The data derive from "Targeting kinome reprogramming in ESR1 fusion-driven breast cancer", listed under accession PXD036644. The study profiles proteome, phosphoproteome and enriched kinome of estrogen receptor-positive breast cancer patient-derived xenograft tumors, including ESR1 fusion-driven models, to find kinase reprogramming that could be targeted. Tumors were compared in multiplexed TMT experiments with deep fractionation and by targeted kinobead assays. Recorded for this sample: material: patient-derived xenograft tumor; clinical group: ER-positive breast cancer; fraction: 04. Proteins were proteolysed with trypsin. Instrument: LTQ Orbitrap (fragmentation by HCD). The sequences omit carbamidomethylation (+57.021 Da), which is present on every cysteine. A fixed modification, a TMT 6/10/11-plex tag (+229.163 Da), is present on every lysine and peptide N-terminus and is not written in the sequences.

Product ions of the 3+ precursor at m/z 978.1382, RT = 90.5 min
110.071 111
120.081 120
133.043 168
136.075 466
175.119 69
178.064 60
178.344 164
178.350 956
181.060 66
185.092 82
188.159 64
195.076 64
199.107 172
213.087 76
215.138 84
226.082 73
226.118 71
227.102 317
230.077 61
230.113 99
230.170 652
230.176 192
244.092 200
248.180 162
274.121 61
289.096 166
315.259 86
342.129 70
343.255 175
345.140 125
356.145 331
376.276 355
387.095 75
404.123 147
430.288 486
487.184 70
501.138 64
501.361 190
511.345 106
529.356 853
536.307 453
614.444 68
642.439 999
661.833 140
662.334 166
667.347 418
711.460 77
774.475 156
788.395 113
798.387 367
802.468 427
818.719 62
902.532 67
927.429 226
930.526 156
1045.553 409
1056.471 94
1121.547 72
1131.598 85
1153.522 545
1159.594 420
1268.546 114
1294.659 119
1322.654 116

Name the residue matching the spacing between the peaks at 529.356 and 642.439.
A gap of 113.083 fits leucine or isoleucine (L/I), residue mass 113.084.

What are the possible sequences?
LSVLCQDNYLTQDPEEMMCK, very high

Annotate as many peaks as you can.
b4 at 642.439; b3 at 529.356; tag ion at 230.170; y7 at 1153.522; b2 at 430.288; immonium Y at 136.075; y2 at 536.307; b5 at 802.468; b8 at 1159.594; y3 at 667.347; b7 at 1045.553; y4 at 798.387; y1 at 376.276; int. PEE at 356.145; int. PE at 227.102; y5 at 927.429; int. QD at 244.092; a3 at 501.361; b1 at 343.255; int. PE-28 at 199.107; immonium C(cam) at 133.043; int. CQ at 289.096; b6 at 930.526; a5 at 774.475; int. CQD at 404.123; int. TQD at 345.140; a9 at 1294.659; b9 at 1322.654; y8 at 1268.546; b3-18 at 511.345; int. TQ at 230.113; y6 at 1056.471; a1 at 315.259; a8 at 1131.598; int. LT at 215.138; int. DP-28 at 185.092; int. DP at 213.087; int. DPE at 342.129; int. PEEM at 487.184; a4 at 614.444; a6 at 902.532; int. DN at 230.077; int. LC at 274.121

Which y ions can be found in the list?
y1, y2, y3, y4, y5, y6, y7 and y8.

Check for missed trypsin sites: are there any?
Zero missed sites.